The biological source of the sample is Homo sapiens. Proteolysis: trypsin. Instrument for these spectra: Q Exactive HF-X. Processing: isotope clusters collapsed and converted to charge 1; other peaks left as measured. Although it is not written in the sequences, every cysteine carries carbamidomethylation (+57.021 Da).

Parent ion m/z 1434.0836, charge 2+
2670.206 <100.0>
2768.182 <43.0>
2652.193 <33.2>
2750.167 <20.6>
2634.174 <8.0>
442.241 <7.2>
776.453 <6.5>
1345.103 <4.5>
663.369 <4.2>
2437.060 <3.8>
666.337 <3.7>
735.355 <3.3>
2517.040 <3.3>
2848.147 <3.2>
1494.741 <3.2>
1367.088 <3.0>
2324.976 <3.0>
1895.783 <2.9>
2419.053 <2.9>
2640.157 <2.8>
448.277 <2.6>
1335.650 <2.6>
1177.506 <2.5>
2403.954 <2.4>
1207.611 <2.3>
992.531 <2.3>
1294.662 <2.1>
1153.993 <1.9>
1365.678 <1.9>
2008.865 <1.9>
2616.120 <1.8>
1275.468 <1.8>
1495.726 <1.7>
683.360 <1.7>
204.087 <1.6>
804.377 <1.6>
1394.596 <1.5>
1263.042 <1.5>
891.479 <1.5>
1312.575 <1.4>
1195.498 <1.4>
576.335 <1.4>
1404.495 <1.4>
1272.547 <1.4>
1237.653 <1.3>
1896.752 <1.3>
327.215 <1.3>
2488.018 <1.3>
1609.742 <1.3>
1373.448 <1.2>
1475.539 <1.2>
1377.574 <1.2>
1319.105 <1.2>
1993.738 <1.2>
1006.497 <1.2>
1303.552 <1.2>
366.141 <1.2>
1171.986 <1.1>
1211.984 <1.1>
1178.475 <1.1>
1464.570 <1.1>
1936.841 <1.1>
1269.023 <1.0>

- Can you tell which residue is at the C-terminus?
  Lysine, symbol K.

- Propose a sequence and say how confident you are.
  GLRDSHS(ph)S(ph)EEDEASSQTDLSQTISK [high, 85%]; alternatively GLRDS(ph)HSS(ph)EEDEASSQTDLSQTISK [very low, 10%]

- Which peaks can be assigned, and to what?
  b(3) 327.22
b(4) 442.24
y(4) 448.28
y(5) 576.34
y(6) 663.37
b(6) 666.34
y(13)^2 683.36
b(7)-H3PO4 735.36
y(7) 776.45
y(8) 891.48
y(9) 992.53
y(11) 1207.61
b(22)-H3PO4^2 1211.98
b(11)-H3PO4 1275.47
y(12) 1294.66
y(13) 1365.68
b(11) 1373.45
b(12)-H3PO4 1404.50
b(13)-H3PO4 1475.54
y(14) 1494.74
y(15) 1609.74
y(18)-H3PO4 1936.84
b(18)-H3PO4 1993.74

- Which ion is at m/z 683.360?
  The peak at m/z 683.360 is assigned to y(13)^2, which represents the last 13 residues (ASSQTDLSQTISK), charge 2+.

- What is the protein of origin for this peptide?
  Torsin-1A-interacting protein 1 (TOR1AIP1, Q5JTV8), residues 150 to 174.

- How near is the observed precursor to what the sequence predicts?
  Theoretical m/z 1434.0844; mass error -0.6 ppm.